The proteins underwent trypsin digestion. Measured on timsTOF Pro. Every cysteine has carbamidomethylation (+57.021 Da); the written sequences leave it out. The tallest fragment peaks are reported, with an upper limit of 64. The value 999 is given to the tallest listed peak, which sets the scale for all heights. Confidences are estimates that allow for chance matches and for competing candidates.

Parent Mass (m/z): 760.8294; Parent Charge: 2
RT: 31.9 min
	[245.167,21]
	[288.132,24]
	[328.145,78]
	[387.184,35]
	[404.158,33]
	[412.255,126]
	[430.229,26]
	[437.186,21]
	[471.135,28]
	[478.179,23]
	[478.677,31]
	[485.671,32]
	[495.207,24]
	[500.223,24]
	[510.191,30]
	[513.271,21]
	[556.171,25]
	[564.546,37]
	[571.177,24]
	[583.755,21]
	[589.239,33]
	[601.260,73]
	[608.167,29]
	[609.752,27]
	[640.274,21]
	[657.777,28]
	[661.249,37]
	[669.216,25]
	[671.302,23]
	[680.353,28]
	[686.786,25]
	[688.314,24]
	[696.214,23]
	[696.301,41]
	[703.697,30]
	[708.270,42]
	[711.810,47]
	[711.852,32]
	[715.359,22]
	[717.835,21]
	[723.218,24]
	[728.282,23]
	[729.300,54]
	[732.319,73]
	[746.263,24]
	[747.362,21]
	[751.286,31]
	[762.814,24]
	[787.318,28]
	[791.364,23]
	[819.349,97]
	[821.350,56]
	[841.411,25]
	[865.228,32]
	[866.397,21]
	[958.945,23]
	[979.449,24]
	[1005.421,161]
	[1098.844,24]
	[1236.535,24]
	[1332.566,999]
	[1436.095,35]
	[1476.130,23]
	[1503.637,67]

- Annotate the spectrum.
  y4 412.255, y6 732.319, y7 819.349, y8 1005.421, y11 1332.566, b4 387.184, y10-NH3++ 609.752, y11-H2O++ 657.777, int(PTEWS) 601.260

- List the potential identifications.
  TSPTEWSCCPAPK (99%)

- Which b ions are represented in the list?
  b4.

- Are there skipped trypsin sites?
  None were missed.

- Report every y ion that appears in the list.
  y4, y6, y7, y8 and y11.